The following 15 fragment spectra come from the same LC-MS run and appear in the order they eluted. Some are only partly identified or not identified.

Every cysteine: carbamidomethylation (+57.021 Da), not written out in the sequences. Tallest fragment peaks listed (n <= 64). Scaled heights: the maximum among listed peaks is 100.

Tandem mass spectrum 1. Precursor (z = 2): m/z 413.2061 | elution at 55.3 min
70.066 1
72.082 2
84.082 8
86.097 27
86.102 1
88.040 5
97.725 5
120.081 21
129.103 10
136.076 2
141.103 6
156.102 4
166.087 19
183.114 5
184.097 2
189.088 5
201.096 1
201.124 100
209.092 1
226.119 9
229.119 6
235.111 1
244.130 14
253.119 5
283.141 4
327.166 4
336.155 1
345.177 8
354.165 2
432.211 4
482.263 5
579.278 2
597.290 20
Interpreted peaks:
166.087 y1
253.119 y2
354.165 y3
482.263 y4
597.290 y5
229.119 b2
235.111 y2-H2O
336.155 y3-H2O
579.278 y5-H2O
88.040 a1
201.124 a2
189.088 internal TS
244.130 internal DK
327.166 internal DKT-H2O
345.177 internal DKT
432.211 internal DKTS
84.082 Imm-K-NH3
86.097 Imm-L/I
120.081 Imm-F
Sequence: DLDKTSF
Assignment confidence: high
Chemical formula: C36H56N8O14; Mass error: +7.3 ppm; Explained intensity: 83%; Bond coverage: 5 of 6; Cleavage: one end was not made by the enzyme

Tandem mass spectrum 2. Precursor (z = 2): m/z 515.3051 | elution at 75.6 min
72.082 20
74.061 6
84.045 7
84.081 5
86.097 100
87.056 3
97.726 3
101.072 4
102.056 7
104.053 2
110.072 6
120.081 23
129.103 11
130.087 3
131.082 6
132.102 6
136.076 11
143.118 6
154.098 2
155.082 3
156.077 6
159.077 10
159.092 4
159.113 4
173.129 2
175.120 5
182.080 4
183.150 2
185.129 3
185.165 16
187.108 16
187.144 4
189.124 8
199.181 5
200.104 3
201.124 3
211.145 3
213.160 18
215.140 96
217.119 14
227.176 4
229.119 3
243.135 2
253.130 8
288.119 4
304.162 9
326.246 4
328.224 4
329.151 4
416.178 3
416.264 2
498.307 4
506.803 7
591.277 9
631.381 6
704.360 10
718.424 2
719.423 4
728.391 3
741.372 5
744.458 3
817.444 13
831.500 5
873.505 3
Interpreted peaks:
175.120 y1
304.162 y2
591.277 y5
704.360 y6
817.444 y7
213.160 b2
326.246 b3
185.165 a2
288.119 internal TAD
328.224 internal LLT
72.082 Imm-V
74.061 Imm-T
84.045 Imm-E-H2O
86.097 Imm-L/I
102.056 Imm-E
Sequence: VLLLTADER
Assignment confidence: medium

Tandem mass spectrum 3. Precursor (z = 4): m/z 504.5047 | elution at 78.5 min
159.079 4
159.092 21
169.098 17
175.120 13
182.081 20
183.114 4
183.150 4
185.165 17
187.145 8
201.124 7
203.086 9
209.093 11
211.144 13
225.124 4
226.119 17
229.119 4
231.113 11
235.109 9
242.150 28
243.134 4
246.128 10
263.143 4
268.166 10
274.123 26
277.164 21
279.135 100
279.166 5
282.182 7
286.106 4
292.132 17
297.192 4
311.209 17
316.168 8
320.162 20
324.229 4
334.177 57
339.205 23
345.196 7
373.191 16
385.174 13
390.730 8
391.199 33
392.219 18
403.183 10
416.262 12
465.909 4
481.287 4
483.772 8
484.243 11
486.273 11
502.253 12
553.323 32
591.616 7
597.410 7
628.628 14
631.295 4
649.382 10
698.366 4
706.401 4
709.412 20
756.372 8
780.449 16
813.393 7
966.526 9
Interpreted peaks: no ion series assigned
Sequence: no confident match

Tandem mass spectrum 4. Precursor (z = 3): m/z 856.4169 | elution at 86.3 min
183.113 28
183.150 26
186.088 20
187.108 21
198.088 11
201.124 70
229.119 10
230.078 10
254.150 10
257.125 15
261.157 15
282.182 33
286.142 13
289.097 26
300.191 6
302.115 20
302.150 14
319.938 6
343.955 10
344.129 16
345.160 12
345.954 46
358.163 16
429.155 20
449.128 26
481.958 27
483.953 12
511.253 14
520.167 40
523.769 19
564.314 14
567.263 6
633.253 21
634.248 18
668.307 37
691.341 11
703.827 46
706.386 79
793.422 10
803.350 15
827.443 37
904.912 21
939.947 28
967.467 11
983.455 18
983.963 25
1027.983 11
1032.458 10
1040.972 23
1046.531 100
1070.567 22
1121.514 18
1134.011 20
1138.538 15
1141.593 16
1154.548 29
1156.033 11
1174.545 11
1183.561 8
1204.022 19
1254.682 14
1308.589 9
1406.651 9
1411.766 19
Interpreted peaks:
793.422 y6
1174.545 y9
939.947 y16^2
983.455 y17^2
1040.972 y18^2
1134.011 y19^2
1183.561 y20^2
201.124 b2
300.191 b3
1032.458 y18-NH3^2
183.113 b2-H2O
282.182 b3-H2O
983.963 y17^2 M+1
Sequence: VTVWDSPGLQDGHHEDEVYLNR isolated at M+1
Assignment confidence: fairly high
Chemical formula: C112H164N32O38; Explained intensity: 21%; Bond coverage: 7 of 21

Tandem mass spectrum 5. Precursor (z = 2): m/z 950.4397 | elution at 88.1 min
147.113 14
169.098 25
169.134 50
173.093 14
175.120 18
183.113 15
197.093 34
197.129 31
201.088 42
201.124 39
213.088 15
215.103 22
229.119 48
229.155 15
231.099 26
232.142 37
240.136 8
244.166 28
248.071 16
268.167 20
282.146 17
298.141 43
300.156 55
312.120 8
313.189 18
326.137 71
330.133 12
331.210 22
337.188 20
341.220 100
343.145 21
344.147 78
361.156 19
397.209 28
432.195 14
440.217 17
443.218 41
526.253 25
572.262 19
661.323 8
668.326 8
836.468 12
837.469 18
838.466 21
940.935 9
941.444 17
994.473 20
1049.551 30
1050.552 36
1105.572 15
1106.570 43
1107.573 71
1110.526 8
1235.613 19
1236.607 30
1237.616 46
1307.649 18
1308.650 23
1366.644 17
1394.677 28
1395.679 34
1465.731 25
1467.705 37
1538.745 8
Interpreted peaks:
175.120 y1
661.323 y6
994.473 y8
1237.616 y10
1366.644 y11
1467.705 y12
1538.745 y13
248.071 b2
361.156 b3
432.195 b4
343.145 b3-H2O
940.935 p-H2O^2
941.444 p-NH3^2
Sequence: CSLATEKDWFGNDISR isolated at M+1
Assignment confidence: fairly high
Chemical formula: C81H123N23O28S; Explained intensity: 14%; Bond coverage: 8 of 15

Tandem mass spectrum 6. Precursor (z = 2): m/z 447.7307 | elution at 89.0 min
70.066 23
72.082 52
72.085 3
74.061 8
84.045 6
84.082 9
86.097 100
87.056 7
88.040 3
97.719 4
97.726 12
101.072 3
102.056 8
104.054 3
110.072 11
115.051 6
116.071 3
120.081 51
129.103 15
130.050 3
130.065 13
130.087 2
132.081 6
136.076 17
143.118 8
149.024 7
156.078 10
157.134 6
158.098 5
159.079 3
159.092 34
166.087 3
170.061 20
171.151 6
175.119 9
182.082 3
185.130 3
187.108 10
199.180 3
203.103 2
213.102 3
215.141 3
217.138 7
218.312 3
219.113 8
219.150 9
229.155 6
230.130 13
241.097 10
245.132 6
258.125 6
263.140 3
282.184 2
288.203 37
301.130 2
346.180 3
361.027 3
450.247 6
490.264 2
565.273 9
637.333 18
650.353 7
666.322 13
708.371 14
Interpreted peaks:
175.119 y1
288.203 y2
490.264 y4
637.333 y5
708.371 y6
258.125 b2
230.130 a2
219.113 internal AF
86.097 Imm-L/I
88.040 Imm-D
120.081 Imm-F
159.092 Imm-W
Sequence: WAFSDIR
Assignment confidence: fairly high
Chemical formula: C42H59N11O11; Mass error: +8.1 ppm; Explained intensity: 43%; Bond coverage: 5 of 6; Cleavage: one end was not made by the enzyme

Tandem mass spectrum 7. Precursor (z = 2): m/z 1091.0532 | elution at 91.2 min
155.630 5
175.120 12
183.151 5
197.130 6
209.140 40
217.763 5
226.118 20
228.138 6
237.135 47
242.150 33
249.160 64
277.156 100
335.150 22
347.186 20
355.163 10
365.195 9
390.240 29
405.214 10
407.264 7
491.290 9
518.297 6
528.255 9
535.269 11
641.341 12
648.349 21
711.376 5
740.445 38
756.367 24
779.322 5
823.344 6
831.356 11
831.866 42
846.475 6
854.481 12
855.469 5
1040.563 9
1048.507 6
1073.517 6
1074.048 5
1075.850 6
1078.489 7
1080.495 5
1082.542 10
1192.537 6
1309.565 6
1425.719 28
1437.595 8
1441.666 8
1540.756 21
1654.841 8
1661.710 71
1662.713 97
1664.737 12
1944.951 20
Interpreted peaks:
175.120 y1
740.445 y6
854.481 y7
1040.563 y8
1425.719 y12
1540.756 y13
1944.951 y16
237.135 b2
365.195 b3
528.255 b4
641.341 b5
756.367 b6
1441.666 b12
347.186 b3-H2O
209.140 a2
1082.542 p-NH3^2
405.214 internal QYI
Sequence: HVQYIDGQEAWNPIQQVR
Assignment confidence: high
Chemical formula: C97H145N29O29; Mass error: +7.1 ppm; Explained intensity: 33%; Bond coverage: 9 of 17; Cleavage: one end was not made by the enzyme

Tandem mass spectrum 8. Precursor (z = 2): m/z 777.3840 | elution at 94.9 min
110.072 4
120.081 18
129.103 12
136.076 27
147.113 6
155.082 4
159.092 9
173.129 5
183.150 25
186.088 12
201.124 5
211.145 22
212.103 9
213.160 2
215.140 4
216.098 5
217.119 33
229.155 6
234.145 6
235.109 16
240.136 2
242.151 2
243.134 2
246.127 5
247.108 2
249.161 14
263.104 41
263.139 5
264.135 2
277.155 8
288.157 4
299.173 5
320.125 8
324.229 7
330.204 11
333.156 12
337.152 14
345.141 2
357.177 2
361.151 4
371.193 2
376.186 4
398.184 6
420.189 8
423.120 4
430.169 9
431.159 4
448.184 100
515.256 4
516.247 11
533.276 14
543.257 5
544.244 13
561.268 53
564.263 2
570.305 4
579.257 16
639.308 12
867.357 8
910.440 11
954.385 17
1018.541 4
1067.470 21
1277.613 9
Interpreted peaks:
147.113 y1
564.263 y5
867.357 y8
954.385 y9
1067.470 y10
1277.613 y12
639.308 y12^2
277.155 b2
129.103 y1-H2O
249.161 a2
136.076 Imm-Y
Sequence: YLPILSGDMSSNEK
Assignment confidence: fairly high
Chemical formula: C67H108N16O24S; Mass error: +5.9 ppm; Explained intensity: 19%; Bond coverage: 6 of 13; Cleavage: one end was not made by the enzyme

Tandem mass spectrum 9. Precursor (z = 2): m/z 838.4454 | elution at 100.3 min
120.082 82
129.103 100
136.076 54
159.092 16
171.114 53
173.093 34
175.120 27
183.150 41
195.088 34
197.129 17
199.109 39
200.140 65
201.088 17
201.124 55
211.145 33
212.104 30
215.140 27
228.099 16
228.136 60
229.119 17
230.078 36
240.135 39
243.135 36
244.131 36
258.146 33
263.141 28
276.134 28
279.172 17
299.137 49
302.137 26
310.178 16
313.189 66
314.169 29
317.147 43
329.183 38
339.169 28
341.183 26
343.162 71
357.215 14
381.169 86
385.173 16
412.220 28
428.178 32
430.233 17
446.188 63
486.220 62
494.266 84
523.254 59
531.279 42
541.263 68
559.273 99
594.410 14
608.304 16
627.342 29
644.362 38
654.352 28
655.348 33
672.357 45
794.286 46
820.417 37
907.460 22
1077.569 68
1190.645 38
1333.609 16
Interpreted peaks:
310.178 y2
494.266 y4
608.304 y5
907.460 y8
1077.569 y10
1190.645 y11
199.109 b2
486.220 b5
339.169 b4-H2O
171.114 a2
258.146 a3
299.137 internal NPS
313.189 internal PSK
385.173 internal PSAE
136.076 Imm-Y
Sequence: TPSAEIGIDLANPSKY
Assignment confidence: medium

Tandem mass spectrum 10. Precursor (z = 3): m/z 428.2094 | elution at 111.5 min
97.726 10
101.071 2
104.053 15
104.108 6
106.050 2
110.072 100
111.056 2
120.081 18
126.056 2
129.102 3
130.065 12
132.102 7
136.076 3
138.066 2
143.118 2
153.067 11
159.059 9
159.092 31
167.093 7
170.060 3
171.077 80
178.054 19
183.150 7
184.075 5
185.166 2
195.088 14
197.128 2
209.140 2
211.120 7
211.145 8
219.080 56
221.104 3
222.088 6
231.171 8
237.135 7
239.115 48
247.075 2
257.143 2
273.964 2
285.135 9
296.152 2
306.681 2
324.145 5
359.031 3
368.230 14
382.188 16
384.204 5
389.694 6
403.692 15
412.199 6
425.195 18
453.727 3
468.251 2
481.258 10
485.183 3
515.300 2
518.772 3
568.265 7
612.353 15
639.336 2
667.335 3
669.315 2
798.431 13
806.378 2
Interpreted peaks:
132.102 y1
231.171 y2
368.230 y3
515.300 y4
612.353 y5
306.681 y5^2
798.431 y6
468.251 y7^2
518.772 y8^2
247.075 b2
485.183 b4
219.080 a2
209.140 internal HV-CO
211.120 internal TH-CO
221.104 internal TH-H2O
237.135 internal HV
239.115 internal TH
257.143 internal FH-CO
285.135 internal FH
296.152 internal HW-CO
324.145 internal HW
382.188 internal PFH
384.204 internal FHV
425.195 internal THW
481.258 internal PFHV
568.265 internal HWPF
104.053 Imm-M
110.072 Imm-H
120.081 Imm-F
159.092 Imm-W
Sequence: DMTHWPFHVI
Assignment confidence: high
Chemical formula: C61H83N15O14S; Mass error: +7.7 ppm; Explained intensity: 62%; Bond coverage: 8 of 9; Cleavage: one end was not made by the enzyme

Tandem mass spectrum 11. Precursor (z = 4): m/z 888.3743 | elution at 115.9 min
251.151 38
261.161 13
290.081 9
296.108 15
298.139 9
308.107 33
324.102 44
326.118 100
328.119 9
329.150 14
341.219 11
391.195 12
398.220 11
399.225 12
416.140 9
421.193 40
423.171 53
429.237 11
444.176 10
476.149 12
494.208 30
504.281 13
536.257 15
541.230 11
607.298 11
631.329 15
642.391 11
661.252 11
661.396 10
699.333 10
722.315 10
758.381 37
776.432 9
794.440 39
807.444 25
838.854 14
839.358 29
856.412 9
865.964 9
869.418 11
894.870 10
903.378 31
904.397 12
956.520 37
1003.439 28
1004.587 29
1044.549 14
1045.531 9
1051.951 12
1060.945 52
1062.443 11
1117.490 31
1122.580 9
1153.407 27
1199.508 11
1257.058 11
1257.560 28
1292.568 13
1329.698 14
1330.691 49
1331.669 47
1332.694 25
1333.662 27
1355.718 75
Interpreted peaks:
391.195 y3
504.281 y4
838.854 y12^2
903.378 y13^2
1003.439 y15^2
1060.945 y16^2
1117.490 y17^2
329.150 b3
444.176 b4
1153.407 b10
894.870 y13-NH3^2
1051.951 y16-H2O^2
661.252 b6-NH3
839.358 y12^2 M+1
Sequence: VDNDAYCEADYLDSLETCWYCHQHITDR isolated at M+1
Assignment confidence: fairly high
Chemical formula: C150H213N41O54S3; Explained intensity: 21%; Bond coverage: 10 of 27

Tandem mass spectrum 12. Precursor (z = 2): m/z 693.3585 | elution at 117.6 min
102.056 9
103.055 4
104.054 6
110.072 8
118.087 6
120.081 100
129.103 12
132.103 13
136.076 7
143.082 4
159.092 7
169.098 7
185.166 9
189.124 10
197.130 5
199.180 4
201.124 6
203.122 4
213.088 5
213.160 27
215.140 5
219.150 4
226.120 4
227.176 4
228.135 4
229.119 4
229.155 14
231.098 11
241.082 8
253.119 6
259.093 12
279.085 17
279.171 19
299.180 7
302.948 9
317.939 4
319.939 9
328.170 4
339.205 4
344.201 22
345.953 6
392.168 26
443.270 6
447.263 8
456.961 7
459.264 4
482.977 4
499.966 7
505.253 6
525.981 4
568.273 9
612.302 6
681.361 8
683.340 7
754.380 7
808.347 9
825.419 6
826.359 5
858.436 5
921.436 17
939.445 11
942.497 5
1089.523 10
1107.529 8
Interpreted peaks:
132.103 y1
279.171 y2
447.263 y4
259.093 b2
826.359 b7
939.445 b8
1107.529 b10
241.082 b2-H2O
808.347 b7-H2O
921.436 b8-H2O
1089.523 b10-H2O
102.056 a1
231.098 a2
169.098 internal PA
201.124 internal LD-CO
229.119 internal LD
110.072 Imm-H
120.081 Imm-F
Sequence: EELDTTHIPAFL
Assignment confidence: medium

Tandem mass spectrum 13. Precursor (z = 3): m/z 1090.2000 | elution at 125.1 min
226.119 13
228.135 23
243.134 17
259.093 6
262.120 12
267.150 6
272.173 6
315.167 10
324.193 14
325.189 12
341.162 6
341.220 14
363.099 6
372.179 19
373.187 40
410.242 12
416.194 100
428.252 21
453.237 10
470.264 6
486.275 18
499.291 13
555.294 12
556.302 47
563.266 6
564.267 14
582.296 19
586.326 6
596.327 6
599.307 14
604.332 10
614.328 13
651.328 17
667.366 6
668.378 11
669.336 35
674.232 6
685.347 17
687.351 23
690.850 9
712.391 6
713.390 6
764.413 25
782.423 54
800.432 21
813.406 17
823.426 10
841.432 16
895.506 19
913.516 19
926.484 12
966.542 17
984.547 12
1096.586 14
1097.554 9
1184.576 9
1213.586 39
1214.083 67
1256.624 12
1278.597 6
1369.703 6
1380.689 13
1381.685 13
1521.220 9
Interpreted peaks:
556.302 y4
685.347 y5
813.406 y6
926.484 y7
1096.586 y9
1256.624 y10
1369.703 y11
1213.586 y22^2
228.135 b2
341.220 b3
470.264 b4
599.307 b5
712.391 b6
841.432 b7
324.193 b3-NH3
453.237 b4-NH3
823.426 b7-H2O
325.189 internal PQV
372.179 internal LEE
713.390 b6 M+1
1214.083 y22^2 M+1
Sequence: QVLEELEPQVGSDDSAAELCGLLQEPHFR isolated at M+2
Assignment confidence: low
Lower-ranked matches: QVLEELEPQ[Deamidated]VGSDDSAAELCGLLQEPHFR isolated at M+1, very low

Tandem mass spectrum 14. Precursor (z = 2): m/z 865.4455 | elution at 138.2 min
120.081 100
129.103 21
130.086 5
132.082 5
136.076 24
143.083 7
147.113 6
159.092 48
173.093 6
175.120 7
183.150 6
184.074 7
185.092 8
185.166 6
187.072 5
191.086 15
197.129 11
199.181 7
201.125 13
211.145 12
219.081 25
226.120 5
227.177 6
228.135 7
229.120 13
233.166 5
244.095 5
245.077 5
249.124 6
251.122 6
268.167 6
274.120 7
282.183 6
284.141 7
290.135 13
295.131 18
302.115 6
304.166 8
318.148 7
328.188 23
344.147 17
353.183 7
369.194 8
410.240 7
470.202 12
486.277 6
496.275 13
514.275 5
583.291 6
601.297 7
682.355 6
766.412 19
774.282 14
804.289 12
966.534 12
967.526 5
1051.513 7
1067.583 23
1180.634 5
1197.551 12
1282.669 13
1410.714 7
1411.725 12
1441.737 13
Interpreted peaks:
175.120 y1
766.412 y6
966.534 y8
1067.583 y9
1410.714 y12
219.081 b2
318.148 b3
191.086 a2
136.076 Imm-Y
1411.725 y12 M+1
Sequence: SMVEDVTSLYTDLVR isolated at M+2
Assignment confidence: medium

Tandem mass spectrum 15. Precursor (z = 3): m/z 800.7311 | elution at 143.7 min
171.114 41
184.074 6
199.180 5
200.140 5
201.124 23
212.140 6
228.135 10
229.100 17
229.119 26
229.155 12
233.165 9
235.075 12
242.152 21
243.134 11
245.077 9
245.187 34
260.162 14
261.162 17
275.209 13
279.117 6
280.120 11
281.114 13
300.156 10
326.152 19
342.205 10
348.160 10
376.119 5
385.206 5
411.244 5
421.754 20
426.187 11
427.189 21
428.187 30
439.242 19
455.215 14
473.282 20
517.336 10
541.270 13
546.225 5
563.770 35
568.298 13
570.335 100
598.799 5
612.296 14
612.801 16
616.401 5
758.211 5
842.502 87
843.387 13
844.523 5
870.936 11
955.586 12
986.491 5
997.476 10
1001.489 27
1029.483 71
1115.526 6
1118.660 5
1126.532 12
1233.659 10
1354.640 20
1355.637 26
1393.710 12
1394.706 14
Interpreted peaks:
275.209 y2
517.336 y4
616.401 y5
842.502 y7
421.754 y7^2
955.586 y8
1118.660 y9
1393.710 y11
870.936 y14^2
171.114 b2
300.156 b3
546.225 b5
342.205 internal VEI
348.160 internal LSM[Oxidation]
376.119 internal EDM
455.215 internal PEVE
568.298 internal PEVEI
1394.706 y11 M+1
Sequence: GIEDMLSM[Oxidation]ICDYIPEVEIKK isolated at M+1
Assignment confidence: high
Chemical formula: C104H171N23O35S3; Explained intensity: 28%; Bond coverage: 11 of 19

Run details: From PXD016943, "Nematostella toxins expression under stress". The biological source of the sample is Nematostella vectensis. Protein cleavage by trypsin. The spectra come from Q Exactive, and fragmentation was by HCD.